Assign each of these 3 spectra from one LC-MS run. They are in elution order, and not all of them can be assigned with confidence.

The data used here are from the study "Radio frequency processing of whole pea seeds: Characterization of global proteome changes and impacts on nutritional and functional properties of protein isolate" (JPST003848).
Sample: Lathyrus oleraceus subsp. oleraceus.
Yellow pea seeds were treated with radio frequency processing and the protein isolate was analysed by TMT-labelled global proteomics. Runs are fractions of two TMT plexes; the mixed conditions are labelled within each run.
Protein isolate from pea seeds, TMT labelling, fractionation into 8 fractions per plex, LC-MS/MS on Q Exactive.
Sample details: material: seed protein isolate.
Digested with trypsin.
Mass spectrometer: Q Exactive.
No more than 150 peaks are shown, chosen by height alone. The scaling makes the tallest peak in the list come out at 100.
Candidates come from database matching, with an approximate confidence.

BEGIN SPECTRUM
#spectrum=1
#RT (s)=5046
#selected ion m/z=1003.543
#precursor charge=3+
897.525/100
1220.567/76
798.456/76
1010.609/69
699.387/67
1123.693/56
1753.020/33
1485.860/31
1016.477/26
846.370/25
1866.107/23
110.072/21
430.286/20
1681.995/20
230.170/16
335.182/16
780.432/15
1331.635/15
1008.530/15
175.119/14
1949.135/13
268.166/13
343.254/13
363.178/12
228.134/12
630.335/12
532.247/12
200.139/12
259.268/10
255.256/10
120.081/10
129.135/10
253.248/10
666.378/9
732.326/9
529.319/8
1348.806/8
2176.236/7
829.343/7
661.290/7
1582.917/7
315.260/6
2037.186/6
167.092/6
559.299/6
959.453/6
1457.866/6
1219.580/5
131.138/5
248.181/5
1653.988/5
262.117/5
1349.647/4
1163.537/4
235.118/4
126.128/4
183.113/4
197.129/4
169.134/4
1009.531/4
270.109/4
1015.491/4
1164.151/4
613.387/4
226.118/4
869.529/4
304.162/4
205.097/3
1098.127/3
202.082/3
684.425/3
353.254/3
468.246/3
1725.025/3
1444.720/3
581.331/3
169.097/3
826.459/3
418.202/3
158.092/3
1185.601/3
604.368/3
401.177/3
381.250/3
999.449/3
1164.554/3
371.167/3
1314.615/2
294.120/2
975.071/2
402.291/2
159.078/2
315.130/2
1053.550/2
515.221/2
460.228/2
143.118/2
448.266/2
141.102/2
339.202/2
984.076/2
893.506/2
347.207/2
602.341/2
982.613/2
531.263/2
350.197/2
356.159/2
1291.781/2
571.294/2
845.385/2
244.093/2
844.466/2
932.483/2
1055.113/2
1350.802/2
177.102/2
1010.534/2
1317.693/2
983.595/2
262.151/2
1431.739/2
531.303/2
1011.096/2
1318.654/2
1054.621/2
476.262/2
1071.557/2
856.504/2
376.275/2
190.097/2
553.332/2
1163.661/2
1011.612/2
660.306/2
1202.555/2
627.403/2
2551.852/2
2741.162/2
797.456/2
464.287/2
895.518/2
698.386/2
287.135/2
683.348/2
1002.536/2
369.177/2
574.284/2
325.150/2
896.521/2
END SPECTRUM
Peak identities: y_11 at 1220.57, y_9 at 1016.48, y_7 at 846.37, imm. H at 110.07, intact tag at 230.17, y_1 at 175.12, internal PVA at 268.17, y_4 at 532.25, imm. F at 120.08, tag reporter at 129.14, y_6 at 732.33, y_7-NH3 at 829.34, y_5 at 661.29, y_8 at 959.45, tag reporter at 131.14, internal GFG at 262.12, y_10 at 1163.54, tag reporter at 126.13, y_2 at 304.16, y_3 at 418.20, y_1-NH3 at 158.09, y_3-NH3 at 401.18, internal PVAI at 381.25, y_9-NH3 at 999.45, internal NAE at 315.13, y_4-NH3 at 515.22, b_11-H2O++ at 602.34, internal PVAITA at 553.33, y_11-H2O at 1202.56, y_2-NH3 at 287.14
Peptide: (+229.16)-AGHPVAITASSNLNLLGFGINAENNER (strong, 90%)

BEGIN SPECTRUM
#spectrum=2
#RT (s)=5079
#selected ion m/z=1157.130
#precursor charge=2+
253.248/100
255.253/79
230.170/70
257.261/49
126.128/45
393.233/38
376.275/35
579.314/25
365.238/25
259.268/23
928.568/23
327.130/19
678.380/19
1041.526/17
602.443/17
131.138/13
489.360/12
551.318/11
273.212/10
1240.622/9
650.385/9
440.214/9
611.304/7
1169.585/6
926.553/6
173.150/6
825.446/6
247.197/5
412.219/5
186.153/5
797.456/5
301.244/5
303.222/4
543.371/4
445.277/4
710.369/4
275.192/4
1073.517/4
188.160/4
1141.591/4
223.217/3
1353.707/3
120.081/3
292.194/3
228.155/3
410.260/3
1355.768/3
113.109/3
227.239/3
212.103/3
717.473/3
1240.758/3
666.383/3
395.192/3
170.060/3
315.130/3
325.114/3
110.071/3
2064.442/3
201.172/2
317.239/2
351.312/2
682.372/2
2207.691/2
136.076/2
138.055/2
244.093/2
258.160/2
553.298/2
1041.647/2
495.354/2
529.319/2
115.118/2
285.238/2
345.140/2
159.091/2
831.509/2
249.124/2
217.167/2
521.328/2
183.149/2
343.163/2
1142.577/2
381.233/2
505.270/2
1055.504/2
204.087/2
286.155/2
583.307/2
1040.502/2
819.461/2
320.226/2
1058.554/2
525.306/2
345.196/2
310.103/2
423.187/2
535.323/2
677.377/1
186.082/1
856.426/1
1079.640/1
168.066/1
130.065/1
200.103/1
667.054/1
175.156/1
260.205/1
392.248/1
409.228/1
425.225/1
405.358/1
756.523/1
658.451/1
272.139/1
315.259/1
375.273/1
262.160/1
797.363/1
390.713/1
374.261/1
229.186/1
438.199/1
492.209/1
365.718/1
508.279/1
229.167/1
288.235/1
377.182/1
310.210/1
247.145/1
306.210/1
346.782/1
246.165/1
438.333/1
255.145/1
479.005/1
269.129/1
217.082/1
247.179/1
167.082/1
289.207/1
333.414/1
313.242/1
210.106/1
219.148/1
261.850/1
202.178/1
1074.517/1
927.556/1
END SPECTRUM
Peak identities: no assignments
Peptide: no confident match

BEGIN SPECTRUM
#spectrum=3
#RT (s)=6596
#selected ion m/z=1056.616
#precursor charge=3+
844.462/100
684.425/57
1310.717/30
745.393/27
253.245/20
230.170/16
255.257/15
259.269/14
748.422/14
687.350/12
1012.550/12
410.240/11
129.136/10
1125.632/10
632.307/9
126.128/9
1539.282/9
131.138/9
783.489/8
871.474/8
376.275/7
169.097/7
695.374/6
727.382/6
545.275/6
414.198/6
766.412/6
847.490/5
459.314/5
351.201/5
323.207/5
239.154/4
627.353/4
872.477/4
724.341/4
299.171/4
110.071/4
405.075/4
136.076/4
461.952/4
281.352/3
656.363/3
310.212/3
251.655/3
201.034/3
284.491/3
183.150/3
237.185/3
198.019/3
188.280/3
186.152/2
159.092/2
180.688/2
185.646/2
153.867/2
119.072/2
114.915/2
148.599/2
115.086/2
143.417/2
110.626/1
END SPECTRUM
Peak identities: b_6 at 844.46, y_4-CH4SO at 684.43, b_11 at 1310.72, b_5 at 745.39, intact tag at 230.17, y_4 at 748.42, b_8 at 1012.55, internal PAIQ at 410.24, tag reporter at 129.14, b_9 at 1125.63, b_4 at 632.31, tag reporter at 126.13, tag reporter at 131.14, y_5-CH4SO at 783.49, y_1 at 376.28, internal PA at 169.10, b_5-H2O at 727.38, b_3 at 545.28, internal QGID at 414.20, y_5 at 847.49, y_2-CH4SO at 459.31, internal IQG at 299.17, internal IVP at 310.21
Peptide: (+229.16)-DAESIVPAIQGIDALIILTSAVPQM(+15.99)K(+229.16) (moderate, 80%); or (+229.16)-DAESIVPAIQGIDALIILTSAVP(+15.99)QMK(+229.16) (very weak, 10%)